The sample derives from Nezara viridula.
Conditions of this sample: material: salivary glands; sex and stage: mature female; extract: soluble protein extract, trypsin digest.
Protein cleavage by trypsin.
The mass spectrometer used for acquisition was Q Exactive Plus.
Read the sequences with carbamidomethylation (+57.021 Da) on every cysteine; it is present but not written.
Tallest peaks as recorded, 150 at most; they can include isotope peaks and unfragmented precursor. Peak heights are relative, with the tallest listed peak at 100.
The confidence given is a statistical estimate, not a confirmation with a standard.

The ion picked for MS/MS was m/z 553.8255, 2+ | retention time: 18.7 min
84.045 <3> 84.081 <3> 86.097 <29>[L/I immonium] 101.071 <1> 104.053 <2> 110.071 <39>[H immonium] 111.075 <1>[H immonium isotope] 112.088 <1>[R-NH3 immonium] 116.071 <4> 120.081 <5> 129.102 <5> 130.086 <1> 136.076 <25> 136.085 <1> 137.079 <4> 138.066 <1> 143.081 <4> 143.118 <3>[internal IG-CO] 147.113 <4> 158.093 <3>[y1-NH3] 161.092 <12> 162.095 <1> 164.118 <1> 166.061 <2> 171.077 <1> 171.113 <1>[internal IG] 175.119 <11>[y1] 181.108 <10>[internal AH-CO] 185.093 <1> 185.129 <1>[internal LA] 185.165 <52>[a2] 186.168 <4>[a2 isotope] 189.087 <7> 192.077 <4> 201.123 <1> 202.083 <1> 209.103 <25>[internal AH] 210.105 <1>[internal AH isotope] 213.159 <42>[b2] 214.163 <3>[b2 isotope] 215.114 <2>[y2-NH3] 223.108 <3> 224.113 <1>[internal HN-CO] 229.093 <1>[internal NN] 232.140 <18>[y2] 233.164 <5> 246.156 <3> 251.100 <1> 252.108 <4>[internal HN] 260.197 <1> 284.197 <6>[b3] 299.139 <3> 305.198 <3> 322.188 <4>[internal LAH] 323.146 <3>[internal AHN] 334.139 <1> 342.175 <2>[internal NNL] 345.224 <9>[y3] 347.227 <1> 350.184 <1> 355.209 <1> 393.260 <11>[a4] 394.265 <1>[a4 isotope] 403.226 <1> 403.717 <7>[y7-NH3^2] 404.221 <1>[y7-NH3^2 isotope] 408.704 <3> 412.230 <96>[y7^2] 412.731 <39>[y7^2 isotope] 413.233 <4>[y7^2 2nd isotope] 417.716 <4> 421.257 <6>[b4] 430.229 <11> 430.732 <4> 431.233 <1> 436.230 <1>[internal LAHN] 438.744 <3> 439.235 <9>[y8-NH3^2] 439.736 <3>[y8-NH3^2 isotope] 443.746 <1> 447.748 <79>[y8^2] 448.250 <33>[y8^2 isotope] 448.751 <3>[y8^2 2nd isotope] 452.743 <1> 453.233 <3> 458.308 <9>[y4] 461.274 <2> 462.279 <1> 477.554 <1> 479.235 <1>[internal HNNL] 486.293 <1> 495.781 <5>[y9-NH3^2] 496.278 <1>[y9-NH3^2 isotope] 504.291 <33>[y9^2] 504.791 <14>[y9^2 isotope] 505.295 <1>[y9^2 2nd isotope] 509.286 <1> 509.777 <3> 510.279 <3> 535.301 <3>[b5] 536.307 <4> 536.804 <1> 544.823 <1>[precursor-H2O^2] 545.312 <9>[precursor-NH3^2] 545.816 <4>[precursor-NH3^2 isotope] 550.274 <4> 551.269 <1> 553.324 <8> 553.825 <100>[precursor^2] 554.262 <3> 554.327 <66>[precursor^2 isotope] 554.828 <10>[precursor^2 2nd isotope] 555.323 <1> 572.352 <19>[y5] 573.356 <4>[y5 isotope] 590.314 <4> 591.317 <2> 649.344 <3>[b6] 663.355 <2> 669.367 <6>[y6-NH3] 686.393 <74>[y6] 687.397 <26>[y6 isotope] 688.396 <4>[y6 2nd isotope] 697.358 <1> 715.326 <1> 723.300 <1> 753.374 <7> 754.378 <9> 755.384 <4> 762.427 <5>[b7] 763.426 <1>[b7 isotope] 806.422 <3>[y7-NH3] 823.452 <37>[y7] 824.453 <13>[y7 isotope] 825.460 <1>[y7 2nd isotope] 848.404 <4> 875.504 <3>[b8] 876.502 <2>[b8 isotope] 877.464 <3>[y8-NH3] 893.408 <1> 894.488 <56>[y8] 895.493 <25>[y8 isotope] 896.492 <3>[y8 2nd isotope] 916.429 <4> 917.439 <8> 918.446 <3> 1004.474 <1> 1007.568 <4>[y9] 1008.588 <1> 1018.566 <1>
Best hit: VLAHNNLIGR [99%]
Error: +0.7 ppm | From protein: IGF-II mRNA-binding protein (NEZAVI_LOCUS5128, A0A9P0H3Q6) | Protein's organism: Nezara viridula | Measured neutral mass: 1105.636 Da
Likely co-fragmented peptide: TSYYENSIK (2+), giving y1 147.113, b2 189.087, y2 260.197, y3 347.227, y4 461.274, y5 590.314, y6 753.374